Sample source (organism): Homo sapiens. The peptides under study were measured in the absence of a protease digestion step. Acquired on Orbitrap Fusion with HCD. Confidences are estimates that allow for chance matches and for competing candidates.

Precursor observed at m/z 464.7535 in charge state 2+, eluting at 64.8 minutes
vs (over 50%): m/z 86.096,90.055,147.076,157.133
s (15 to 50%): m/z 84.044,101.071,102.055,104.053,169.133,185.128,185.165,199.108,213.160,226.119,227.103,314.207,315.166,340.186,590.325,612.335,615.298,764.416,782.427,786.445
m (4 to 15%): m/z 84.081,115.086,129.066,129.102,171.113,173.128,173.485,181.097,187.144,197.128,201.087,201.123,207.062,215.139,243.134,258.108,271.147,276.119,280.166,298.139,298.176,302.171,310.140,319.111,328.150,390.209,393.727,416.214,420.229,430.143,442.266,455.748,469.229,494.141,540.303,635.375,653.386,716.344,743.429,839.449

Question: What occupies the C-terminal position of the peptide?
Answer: Alanine, A.

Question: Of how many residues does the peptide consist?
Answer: Its length is 9 residues.

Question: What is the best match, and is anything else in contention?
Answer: VLTPELEGA (prob. 99%)

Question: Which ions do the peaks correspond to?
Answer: 90.055 [y1 +A], 147.076 [y2 +G], 276.119 [y3 +E], 615.298 [y6 +PEL], 716.344 [y7 +T], 213.160 [b2 +VL], 314.207 [b3 +T], 540.303 [b5 +PE], 653.386 [b6 +L], 782.427 [b7 +E], 839.449 [b8 +G], 129.066 [y2-H2O], 258.108 [y3-H2O], 635.375 [b6-H2O], 764.416 [b7-H2O], 185.165 [a2], 455.748 [precursor-H2O^2], 171.113 [internal TP-CO], 181.097 [internal TP-H2O], 187.144 [internal LT-CO], 197.128 [internal LT-H2O], 199.108 [internal TP], 215.139 [internal LT], 227.103 [internal PE], 243.134 [internal EL], 310.140 [internal TPE-H2O], 328.150 [internal TPE], 340.186 [internal PEL], 469.229 [internal PELE], 84.044 [immonium E-H2O], 86.096 [immonium L/I], 102.055 [immonium E]

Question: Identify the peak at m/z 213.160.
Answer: Identity of m/z 213.160: b2 - the first 2 residues (VL), charge 1+.